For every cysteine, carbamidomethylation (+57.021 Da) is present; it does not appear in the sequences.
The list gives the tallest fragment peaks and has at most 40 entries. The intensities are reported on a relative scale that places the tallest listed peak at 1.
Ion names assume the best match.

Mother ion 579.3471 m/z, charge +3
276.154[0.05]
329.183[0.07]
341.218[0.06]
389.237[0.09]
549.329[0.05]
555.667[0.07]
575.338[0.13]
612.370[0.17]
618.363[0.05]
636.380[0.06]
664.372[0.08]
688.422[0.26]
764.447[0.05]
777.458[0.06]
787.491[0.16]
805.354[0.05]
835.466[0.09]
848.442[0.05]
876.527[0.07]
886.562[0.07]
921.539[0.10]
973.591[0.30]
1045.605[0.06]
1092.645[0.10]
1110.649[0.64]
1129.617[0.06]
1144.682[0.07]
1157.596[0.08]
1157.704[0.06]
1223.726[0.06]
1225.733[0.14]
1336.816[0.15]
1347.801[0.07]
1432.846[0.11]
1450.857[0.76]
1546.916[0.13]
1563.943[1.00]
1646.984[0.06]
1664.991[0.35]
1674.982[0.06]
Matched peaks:
y2 276.154
y3 389.237
y5 575.338
y6 688.422
y7 787.491
y8 886.562
y9 973.591
y10 1110.649
y11 1223.726
y11++ 612.370
y12 1336.816
y13 1450.857
y14 1563.943
y15 1664.991
y15+++ 555.667
b13 1347.801
y10-H2O 1092.645
y13-H2O 1432.846
y14-NH3 1546.916
y15-H2O 1646.984
int TLN 329.183
int LNI 341.218
Plausible peptides:
  ATLNIIHSVVLSVLEK (confident)
Molecular formula: C79H138N20O23; Calculated monoisotopic mass: 1735.0244 Da; Error: -2.8 ppm; Matched intensity: 80%; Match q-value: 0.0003; Protein match: Vacuolar protein sorting-associated protein 54 (Vps54, Q5SPW0); Protein's organism: Mus musculus; Measured neutral mass: 1735.019 Da; Order not fixed by the main ion series: S12-V13, E15-K16

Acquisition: The sample material stems from Mus musculus. Conditions of this sample: treatment: proximity-dependent biotinylation of Lima1 interactors; extract: anti-biotin antibody enrichment of biotinylated peptides. The protease used was trypsin. Mass spectrometer: timsTOF Pro. The peak lists were processed by MaxQuant, which moves fragments of known charge to their 1+ m/z.